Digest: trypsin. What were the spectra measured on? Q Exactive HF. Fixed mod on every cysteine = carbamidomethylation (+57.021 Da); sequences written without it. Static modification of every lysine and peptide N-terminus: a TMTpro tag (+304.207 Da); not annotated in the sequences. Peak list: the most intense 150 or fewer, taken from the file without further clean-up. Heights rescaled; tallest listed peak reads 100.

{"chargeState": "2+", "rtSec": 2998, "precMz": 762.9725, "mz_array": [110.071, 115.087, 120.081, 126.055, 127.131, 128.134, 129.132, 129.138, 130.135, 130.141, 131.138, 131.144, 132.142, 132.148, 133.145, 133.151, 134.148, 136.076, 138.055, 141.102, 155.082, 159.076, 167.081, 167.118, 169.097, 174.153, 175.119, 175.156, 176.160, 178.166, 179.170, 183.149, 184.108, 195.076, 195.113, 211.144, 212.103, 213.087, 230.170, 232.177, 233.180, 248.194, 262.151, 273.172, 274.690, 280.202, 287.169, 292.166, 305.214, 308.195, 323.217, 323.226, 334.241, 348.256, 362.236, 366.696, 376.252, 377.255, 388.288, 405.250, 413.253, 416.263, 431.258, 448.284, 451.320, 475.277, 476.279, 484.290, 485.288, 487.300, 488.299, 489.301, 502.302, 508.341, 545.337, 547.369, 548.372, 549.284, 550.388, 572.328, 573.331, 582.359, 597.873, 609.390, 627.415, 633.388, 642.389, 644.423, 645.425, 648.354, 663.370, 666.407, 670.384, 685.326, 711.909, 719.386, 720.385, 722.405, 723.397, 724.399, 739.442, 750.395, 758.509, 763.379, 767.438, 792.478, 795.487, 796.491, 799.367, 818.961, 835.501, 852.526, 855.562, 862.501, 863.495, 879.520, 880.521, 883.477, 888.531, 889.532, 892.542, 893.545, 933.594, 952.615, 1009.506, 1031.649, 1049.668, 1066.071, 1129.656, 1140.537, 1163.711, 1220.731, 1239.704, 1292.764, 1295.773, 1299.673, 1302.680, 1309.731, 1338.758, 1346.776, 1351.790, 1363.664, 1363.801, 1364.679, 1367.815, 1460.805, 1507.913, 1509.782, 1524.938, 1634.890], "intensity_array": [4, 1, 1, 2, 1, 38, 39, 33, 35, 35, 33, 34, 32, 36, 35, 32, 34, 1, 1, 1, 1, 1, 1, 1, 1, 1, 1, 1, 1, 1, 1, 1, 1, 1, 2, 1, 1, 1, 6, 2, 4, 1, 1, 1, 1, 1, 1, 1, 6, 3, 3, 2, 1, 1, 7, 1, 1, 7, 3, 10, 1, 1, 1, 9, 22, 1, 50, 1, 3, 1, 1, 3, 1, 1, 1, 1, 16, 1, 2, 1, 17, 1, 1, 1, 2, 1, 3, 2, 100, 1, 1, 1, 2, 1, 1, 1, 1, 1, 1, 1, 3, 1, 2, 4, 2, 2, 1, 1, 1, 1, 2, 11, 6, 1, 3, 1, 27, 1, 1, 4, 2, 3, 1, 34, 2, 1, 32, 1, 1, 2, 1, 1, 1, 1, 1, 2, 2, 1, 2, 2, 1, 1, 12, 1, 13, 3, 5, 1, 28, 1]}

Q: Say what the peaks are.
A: 451.32 (y1 +K) | 548.37 (y2 +P) | 645.43 (y3 +P) | 758.51 (y4 +I) | 855.56 (y5 +P) | 952.62 (y6 +P) | 1049.67 (y7 +P) | 1163.71 (y8 +N) | 582.36 (y8²⁺) | 362.24 (b1 +G) | 476.28 (b2 +N) | 573.33 (b3 +P) | 670.38 (b4 +P) | 767.44 (b5 +P) | 880.52 (b6 +I) | 627.42 (y3-H2O) | 863.50 (b6-NH3) | 334.24 (a1) | 448.28 (a2) | 545.34 (a3) | 642.39 (a4) | 739.44 (a5) | 852.53 (a6) | 1524.94 (precursor) | 167.12 (int. PP-CO) | 183.15 (int. PI-CO) | 184.11 (int. NP-CO) | 195.11 (int. PP) | 211.14 (int. PI) | 212.10 (int. NP) | 292.17 (int. PPP) | 308.20 (int. PPI) | 405.25 (int. PPPI) | 502.30 (int. PPPIP) | 305.21 (intact tag) | 127.13 (tag reporter) | 128.13 (tag reporter) | 129.13 (tag reporter) | 129.14 (tag reporter) | 130.14 (tag reporter) | 130.14 (tag reporter) | 131.14 (tag reporter) | 131.14 (tag reporter) | 132.14 (tag reporter) | 132.15 (tag reporter) | 133.15 (tag reporter) | 133.15 (tag reporter) | 134.15 (tag reporter)

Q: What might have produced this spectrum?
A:
  GNPPPIPPK 99%

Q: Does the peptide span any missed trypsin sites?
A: There are none.

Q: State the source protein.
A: Cortactin-binding protein 2 (Cttnbp2, Q2IBD4), residues 537 to 545; number of other genes with the same peptide: 1.